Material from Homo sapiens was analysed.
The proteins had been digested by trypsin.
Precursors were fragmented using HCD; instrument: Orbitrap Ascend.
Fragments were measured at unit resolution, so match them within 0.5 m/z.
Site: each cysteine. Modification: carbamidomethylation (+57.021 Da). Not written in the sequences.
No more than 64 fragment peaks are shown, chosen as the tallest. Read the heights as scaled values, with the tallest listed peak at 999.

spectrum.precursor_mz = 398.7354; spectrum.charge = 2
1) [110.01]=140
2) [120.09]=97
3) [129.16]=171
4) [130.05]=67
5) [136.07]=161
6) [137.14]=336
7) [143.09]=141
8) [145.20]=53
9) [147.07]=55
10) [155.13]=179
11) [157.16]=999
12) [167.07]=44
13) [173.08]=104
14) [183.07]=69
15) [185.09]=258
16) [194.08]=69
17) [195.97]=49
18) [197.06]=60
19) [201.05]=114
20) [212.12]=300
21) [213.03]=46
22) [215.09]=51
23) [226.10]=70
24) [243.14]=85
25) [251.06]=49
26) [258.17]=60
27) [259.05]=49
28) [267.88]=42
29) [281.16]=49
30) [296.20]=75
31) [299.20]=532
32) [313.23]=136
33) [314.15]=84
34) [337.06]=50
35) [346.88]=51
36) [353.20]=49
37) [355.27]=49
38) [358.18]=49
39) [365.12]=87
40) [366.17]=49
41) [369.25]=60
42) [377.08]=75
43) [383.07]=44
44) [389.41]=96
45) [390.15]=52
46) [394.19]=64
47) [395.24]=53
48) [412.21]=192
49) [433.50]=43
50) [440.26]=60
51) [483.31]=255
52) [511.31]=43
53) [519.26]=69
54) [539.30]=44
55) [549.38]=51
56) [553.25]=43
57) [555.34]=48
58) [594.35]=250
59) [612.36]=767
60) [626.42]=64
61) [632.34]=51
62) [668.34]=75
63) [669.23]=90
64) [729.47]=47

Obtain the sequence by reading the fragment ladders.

For precursor m/z 398.7354 and charge 2+: neutral mass 795.456 Da.

Stepping through the y ions from the C-terminus, beginning from water plus a proton (19.018):
y(n) 155.13: +136.11 = residues not identified by this step
y(n) 212.12: +56.99 = G
y(n) 299.20: +87.08 = S
y(n) 412.21: +113.01 = L/I
y(n) 483.31: +71.10 = A
y(n) 612.36: +129.05 = E
MH+ minus the last y ion: 184.10 = a mass that would fit A + L/I, or P + S

In the b series, reading runs from the N-terminus and begins at a proton (1.007):
b2 185.09: +184.08 = a mass that would fit A + L/I, or P + S
b3 314.15: +129.06 = E

These steps get as far as (184.08 Da)EALSG(136.11 Da), leaving the gaps open. Mass does not tell L from I, so L stands for either.

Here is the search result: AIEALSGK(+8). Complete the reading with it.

- AI: calculated 184.121, observed 184.08
- K(+8): calculated 136.109, observed 136.11
The whole peptide comes to 795.458 Da, against 795.456 measured.

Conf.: confident, 99%
Ions assigned: y1-H2O 137.14, y1 155.13, a2 157.16, b2-H2O 167.07, b2 185.09, y2-H2O 194.08, y2 212.12, y3-H2O 281.16, b3-H2O 296.20, y3 299.20, b3 314.15, y4-H2O 394.19, y4 412.21, y5 483.31, y6-H2O 594.35, y6 612.36